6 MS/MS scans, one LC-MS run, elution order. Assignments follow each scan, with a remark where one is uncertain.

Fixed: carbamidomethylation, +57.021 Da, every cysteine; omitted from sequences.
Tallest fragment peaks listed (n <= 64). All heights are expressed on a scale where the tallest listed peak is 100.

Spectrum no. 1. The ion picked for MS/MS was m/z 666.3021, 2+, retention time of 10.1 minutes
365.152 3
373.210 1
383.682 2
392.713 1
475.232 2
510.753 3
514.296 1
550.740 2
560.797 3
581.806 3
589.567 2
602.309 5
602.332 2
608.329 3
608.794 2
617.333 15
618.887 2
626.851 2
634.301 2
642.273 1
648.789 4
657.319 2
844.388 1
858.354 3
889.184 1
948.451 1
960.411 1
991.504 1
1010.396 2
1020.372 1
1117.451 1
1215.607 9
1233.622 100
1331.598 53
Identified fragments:
642.273 → y5
365.152 → y6 2+ +S
858.354 → y7 +E
1117.451 → y10 +AST
373.210 → b4
948.451 → y9-H3PO4
1331.598 → prec
Match: LTASTESGRS[+79.9663]SR
Reliability: 0.45
Competing matches: LTASTESGRSS[+79.9663]R, probability 0.35; LTASTES[+79.9663]GRSSR, probability 0.05

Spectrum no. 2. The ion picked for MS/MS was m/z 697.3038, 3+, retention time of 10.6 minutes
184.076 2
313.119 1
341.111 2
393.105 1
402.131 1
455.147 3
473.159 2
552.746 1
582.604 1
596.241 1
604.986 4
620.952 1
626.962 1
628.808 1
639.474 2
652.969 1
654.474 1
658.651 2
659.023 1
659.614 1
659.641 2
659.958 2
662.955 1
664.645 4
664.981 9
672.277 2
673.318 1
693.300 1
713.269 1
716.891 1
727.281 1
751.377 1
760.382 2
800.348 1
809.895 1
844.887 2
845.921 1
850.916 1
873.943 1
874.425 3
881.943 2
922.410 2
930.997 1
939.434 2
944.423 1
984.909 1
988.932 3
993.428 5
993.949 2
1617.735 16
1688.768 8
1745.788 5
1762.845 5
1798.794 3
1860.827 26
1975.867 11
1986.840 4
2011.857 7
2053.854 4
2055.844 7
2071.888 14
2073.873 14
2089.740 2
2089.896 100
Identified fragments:
1617.735 → y13
1688.768 → y14 +A
844.887 → y14 2+
1745.788 → y15 +G
402.131 → b5
473.159 → b6 +A
760.382 → y13-H3PO4 2+
455.147 → b6-H2O
664.645 → prec-H3PO4 3+
2089.896 → prec
664.981 → prec-H3PO4 3+ iso1
Match: GDDGGASFVKS[+79.9663]CTVHM[+15.9949]LGR
Reliability: 0.25
Competing matches: GDDGGASFVKSCT[+79.9663]VHM[+15.9949]LGR, probability 0.20; GDDGGAS[+79.9663]FVKSCTVHM[+15.9949]LGR, probability 0.10

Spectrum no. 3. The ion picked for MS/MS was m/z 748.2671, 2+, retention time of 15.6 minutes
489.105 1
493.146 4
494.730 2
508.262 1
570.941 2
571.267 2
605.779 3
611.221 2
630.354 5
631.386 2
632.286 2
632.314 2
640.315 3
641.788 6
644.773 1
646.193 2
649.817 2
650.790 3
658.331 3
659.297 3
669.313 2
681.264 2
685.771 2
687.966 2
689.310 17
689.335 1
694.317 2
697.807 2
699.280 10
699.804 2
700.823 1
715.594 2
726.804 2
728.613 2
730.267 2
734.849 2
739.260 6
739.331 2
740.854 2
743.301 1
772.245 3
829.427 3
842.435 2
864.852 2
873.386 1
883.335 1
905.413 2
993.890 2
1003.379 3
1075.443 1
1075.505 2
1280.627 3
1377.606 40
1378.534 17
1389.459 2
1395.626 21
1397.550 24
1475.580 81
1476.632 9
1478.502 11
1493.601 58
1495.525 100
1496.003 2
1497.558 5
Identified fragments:
1003.379 → y8
493.146 → b4
694.317 → y6-H3PO4
905.413 → y8-H3PO4
699.280 → prec-H3PO4 2+
739.260 → prec-H2O 2+
1495.525 → prec
Match: HS[+79.9663]STPNSS[+79.9663]EFSR
Reliability: 0.10
Competing matches: HS[+79.9663]STPNS[+79.9663]SEFSR, probability 0.10; HS[+79.9663]STPNSSEFS[+79.9663]R, probability 0.05; HSS[+79.9663]TPNSS[+79.9663]EFSR, probability 0.05

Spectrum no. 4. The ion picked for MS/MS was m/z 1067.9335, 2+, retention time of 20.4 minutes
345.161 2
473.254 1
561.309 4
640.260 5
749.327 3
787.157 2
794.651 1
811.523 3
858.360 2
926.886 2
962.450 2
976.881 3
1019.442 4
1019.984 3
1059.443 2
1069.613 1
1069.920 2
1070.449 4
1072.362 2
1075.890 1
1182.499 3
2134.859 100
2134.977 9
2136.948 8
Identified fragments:
561.309 → y5
345.161 → b3 +IAC
473.254 → b4 +K
640.260 → b5 +S[+79.9663]
926.886 → y16-H3PO4 2+
2134.859 → prec
Match: IACKS[+79.9663]PPPESMDT[+79.9663]PTSTR
Reliability: 0.65
Competing matches: IACKS[+79.9663]PPPES[+79.9663]MDTPTSTR, probability 0.15

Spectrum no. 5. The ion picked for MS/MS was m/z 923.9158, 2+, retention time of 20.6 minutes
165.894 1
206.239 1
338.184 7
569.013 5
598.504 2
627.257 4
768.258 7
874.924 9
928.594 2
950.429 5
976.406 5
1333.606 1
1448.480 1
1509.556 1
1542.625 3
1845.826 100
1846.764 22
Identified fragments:
338.184 → b3 +HLS
976.406 → b9
1542.625 → b14
874.924 → prec-H3PO4 2+
Match: HLSTPSSVS[+79.9663]PEPQDSAK
Reliability: 0.20
Competing matches: HLST[+79.9663]PSSVSPEPQDSAK, probability 0.15; HLSTPSS[+79.9663]VSPEPQDSAK, probability 0.10; HLSTPS[+79.9663]SVSPEPQDSAK, probability 0.05

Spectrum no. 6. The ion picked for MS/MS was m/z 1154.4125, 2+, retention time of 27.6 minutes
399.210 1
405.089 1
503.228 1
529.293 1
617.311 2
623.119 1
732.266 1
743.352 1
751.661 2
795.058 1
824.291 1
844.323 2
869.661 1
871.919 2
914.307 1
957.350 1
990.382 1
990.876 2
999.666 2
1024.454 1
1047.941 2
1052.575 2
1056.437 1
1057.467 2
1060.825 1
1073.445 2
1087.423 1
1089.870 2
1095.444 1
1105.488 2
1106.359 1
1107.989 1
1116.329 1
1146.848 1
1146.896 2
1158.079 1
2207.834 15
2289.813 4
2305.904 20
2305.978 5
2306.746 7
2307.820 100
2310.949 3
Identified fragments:
399.210 → y3 +HSR
824.291 → y6 +S[+79.9663]EE
732.266 → b7
2307.820 → prec
Match: LEGDSDDLLEDS[+79.9663]DS[+79.9663]EEHSR
Reliability: 0.50

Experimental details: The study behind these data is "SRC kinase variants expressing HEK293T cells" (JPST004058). The sample originates from Homo sapiens. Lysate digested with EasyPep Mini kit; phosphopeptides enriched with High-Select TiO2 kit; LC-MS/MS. Conditions of this sample: strain: HEK293T; material: cell lysate; extract: TiO2 phosphopeptide enrichment. enzyme=trypsin.